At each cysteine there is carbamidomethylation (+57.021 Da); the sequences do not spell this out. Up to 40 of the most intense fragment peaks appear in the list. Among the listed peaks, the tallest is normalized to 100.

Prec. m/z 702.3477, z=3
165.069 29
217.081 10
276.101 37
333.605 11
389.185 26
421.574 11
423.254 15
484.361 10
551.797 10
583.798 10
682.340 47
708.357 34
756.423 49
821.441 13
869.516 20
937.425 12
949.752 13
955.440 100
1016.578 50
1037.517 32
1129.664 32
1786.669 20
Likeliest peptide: SDKITYLTDIGSESGDLYK (probable)
Modified residues: none
Molecular formula: C92H145N21O35
Error: +0.0 ppm
Cleavages seen: 5 of 18
From protein: DUF4861 domain-containing protein (Fjoh_3122, A5FF84)
Protein's organism: Flavobacterium johnsoniae
Residues the ladder does not order: S1-Y6, T8-D9, G11-E13, S14-K19
Interpreted peaks:
165.069 29 ?
217.081 10 int TD
276.101 37 ?
333.605 11 ?
389.185 26 ?
421.574 11 ?
423.254 15 ?
484.361 10 ?
551.797 10 ?
583.798 10 ?
682.340 47 y6+
708.357 34 b6+
756.423 49 ?
821.441 13 b7+
869.516 20 ?
937.425 12 y9-H2O+
949.752 13 ?
955.440 100 y9+
1016.578 50 ?
1037.517 32 b9+
1129.664 32 ?
1786.669 20 ?

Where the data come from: The sample was sourced from Flavobacterium johnsoniae. Sample details: strain: CJ1827 (streptomycin-resistant derivative of ATCC 17061); material: cell lysate; medium: Casitone Yeast Extract (CYE); extract: anti-GFP co-immunoprecipitation after DSSO cross-linking. Peptides were produced with trypsin as the protease. Acquisition was done on Q Exactive Plus. The peak lists were processed by MaxQuant, which moves fragments of known charge to their 1+ m/z.